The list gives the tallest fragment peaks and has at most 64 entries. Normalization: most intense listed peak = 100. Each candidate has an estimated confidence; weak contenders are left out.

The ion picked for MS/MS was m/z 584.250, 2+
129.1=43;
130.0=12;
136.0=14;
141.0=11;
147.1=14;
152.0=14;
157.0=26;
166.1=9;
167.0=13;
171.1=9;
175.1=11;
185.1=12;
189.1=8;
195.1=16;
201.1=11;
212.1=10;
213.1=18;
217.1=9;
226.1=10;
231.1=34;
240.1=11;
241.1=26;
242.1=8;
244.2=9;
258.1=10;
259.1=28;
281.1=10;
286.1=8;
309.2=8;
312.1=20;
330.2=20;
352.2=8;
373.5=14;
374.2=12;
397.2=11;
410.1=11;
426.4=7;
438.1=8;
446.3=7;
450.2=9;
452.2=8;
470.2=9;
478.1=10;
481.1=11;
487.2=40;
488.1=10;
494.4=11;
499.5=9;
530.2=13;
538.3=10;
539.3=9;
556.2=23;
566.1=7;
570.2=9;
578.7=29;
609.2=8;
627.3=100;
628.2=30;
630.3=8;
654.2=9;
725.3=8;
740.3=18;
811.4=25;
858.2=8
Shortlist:
1. EEAIAS(ph)PNEK 99%
Modifications: phosphorylation on S6 | Chemical formula: C45H75N12O22P | Intensity explained: 49% | Bond coverage: 6 of 9
Peak assignments: y6-98 = 627.3, y1-18 = 129.1, y4 = 487.2, a2 = 231.1, y6-98 M+1 = 628.2, b2 = 259.1, b2-18 = 241.1, y8-98 = 811.4, y5-98 = 556.2, b3 = 330.2, b3-18 = 312.1, y7-98 = 740.3, y1 = 147.1, y4 M+1 = 488.1, y2-18 = 258.1, y5 = 654.2, y4-17 = 470.2, y6 = 725.3, y8-18^2 = 446.3

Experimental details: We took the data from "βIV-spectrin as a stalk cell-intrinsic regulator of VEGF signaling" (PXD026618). The specimen is from Mus musculus. Sample details: material: endothelial cells; extract: phosphopeptide enrichment, TiO2. The mass spectrometer used for acquisition was Orbitrap Fusion Lumos. MS2 resolution: low (0.5 m/z tolerance).